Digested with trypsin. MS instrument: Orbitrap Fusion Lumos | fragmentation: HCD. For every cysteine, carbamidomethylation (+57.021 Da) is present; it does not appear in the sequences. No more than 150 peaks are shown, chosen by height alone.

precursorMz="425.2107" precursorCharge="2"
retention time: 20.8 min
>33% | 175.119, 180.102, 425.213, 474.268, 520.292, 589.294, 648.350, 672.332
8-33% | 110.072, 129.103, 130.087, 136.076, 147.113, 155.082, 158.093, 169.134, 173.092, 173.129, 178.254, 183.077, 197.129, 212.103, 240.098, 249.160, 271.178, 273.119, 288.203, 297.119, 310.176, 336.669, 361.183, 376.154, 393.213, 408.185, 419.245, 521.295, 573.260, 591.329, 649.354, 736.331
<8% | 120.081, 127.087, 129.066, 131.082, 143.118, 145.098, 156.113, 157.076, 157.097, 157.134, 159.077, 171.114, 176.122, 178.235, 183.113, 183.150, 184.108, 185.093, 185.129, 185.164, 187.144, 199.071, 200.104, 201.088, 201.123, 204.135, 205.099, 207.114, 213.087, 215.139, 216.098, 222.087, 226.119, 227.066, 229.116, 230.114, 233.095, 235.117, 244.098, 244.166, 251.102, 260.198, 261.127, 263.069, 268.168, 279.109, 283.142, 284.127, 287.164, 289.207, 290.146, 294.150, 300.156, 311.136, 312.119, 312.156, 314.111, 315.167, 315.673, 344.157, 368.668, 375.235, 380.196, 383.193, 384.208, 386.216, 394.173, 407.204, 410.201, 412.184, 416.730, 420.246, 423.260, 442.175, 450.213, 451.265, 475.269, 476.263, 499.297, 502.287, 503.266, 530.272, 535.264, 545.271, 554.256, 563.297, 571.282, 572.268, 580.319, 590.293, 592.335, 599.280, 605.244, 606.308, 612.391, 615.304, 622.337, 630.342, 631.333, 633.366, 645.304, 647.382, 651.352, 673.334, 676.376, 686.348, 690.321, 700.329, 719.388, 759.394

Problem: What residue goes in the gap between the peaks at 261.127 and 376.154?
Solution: Peak-to-peak difference 115.027; matches aspartate (D), residue mass 115.027.

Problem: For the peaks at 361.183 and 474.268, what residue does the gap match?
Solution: The difference is 113.085, which corresponds to leucine or isoleucine (L/I), residue mass 113.084.

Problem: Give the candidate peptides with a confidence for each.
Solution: LM[Oxidation]DLADR (0.99)

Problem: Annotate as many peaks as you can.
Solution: 589.294 y5, 425.213 prec^2+, 175.119 y1, 474.268 y4, 672.332 y6-CH4SO, 736.331 y6, 361.183 y3, 197.129 b2-CH4SO, 393.213 prec-CH4SO^2+, 336.669 y6-CH4SO^2+, 376.154 b3, 158.093 y1-NH3, 273.119 y2-NH3, 290.146 y2, 312.156 b3-CH4SO, 590.293 y5 isotope, 344.157 y3-NH3, 261.127 b2, 572.268 y5-NH3, 176.122 y1 isotope, 673.334 y6-CH4SO isotope, 368.668 y6^2+, 571.282 y5-H2O, 300.156 internal DLA, 475.269 y4 isotope
Probable co-eluting peptide: EAGATMLR (2+, m/z 424.72): 201.088 b2, 288.203 y2, 419.245 y3, 520.292 y4, 591.329 y5, 648.350 y6, 719.388 y7